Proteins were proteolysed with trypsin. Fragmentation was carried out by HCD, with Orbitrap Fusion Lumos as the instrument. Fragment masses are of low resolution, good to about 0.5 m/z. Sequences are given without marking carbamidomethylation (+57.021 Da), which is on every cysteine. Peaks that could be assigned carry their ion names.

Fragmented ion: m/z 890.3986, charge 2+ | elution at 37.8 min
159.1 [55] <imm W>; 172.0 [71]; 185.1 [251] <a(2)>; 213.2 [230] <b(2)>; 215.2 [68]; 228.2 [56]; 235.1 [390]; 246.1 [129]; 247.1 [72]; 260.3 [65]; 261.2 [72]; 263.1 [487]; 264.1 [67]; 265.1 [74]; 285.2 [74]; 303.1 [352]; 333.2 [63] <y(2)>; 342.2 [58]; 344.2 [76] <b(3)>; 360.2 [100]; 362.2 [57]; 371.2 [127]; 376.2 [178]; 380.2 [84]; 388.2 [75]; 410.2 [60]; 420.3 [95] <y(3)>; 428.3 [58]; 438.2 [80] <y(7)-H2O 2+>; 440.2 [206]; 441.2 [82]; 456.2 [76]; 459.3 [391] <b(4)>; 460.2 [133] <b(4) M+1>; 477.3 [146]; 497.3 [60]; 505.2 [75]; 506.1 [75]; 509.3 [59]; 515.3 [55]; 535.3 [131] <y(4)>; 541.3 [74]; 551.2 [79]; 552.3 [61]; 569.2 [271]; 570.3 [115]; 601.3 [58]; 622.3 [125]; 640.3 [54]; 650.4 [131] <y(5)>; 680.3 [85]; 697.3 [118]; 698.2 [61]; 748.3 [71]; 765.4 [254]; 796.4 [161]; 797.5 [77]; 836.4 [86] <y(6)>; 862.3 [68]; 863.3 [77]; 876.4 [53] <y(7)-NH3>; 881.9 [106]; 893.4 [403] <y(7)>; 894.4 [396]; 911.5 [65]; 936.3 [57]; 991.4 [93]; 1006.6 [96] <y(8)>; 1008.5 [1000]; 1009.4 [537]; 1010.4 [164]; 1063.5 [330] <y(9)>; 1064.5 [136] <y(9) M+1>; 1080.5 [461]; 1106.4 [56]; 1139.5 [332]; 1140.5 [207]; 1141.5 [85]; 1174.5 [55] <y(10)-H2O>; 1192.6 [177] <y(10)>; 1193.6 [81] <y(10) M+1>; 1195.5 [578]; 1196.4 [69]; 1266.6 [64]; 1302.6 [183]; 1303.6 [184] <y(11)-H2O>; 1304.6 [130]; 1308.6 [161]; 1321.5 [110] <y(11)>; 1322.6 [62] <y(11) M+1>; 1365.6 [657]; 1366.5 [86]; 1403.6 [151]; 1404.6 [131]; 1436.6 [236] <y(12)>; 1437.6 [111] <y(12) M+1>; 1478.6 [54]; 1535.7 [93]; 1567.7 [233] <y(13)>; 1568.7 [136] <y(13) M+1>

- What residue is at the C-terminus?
  K (lysine).

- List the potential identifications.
  VLMDEEGLGWDDSWK
Confidence: secure, 99%